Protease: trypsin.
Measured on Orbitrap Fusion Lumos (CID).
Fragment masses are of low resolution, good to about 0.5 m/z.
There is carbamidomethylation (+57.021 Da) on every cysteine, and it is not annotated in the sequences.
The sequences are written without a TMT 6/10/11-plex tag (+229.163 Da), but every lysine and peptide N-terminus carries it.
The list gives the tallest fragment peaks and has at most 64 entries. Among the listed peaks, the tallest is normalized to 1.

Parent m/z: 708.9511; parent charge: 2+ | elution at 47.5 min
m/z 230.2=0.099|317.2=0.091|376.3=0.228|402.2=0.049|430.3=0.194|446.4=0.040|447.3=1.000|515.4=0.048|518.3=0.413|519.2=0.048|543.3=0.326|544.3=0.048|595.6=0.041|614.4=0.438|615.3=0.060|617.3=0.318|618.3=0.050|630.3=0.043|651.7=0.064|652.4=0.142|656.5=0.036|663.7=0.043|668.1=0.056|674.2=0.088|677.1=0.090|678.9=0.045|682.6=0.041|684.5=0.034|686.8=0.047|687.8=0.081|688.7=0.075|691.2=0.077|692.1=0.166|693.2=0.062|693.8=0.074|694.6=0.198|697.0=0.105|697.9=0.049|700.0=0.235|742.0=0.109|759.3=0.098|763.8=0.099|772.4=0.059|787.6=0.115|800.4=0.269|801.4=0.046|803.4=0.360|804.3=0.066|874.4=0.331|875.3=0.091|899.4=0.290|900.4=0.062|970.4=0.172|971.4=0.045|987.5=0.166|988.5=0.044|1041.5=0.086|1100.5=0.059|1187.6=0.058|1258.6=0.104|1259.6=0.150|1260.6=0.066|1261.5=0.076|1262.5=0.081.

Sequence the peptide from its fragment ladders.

The precursor at m/z 708.9511, charge 2+, has a neutral mass of 1415.888 Da.

y series, C-terminal residue first, counted from water plus a proton (19.018):
y1 376.3: +357.3 = K(+229.16)
y2 447.3: +71.0 = A
y3 518.3: +71.0 = A
y4 617.3: +99.0 = V
y5 803.4: +186.1 = W
y6 874.4: +71.0 = A
y7 987.5: +113.1 = L/I
y8 1100.5: +113.0 = L/I
Spacing between the final y ion and MH+: 316.4 = S with the terminal +229.16

The b ladder begins at 1.007 (a proton) and is read from the N-terminus:
b1 317.2: +316.2 = S with the terminal +229.16
b2 430.3: +113.1 = L/I
b3 543.3: +113.0 = L/I
b4 614.4: +71.1 = A
b5 800.4: +186.0 = W
b6 899.4: +99.0 = V
b7 970.4: +71.0 = A
b8 1041.5: +71.1 = A
Final b -> MH+ less water: 357.4 = K(+229.16)

The peptide that matches is SLLAWVAAK, with a calculated mass of 1415.891 Da. The mass differences alone cannot distinguish L from I.

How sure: 90%
Ion assignments: b1 (317.2); y1 (376.3); b2 (430.3); y2 (447.3); a3 (515.4); y3 (518.3); y3 iso1 (519.2); b3 (543.3); b3 iso1 (544.3); b4 (614.4); b4 iso1 (615.3); y4 (617.3); y4 iso1 (618.3); prec-H2O++ (700.0); a5 (772.4); b5 (800.4); b5 iso1 (801.4); y5 (803.4); y5 iso1 (804.3); y6 (874.4); y6 iso1 (875.3); b6 (899.4); b6 iso1 (900.4); b7 (970.4); b7 iso1 (971.4); y7 (987.5); y7 iso1 (988.5); b8 (1041.5); y8 (1100.5)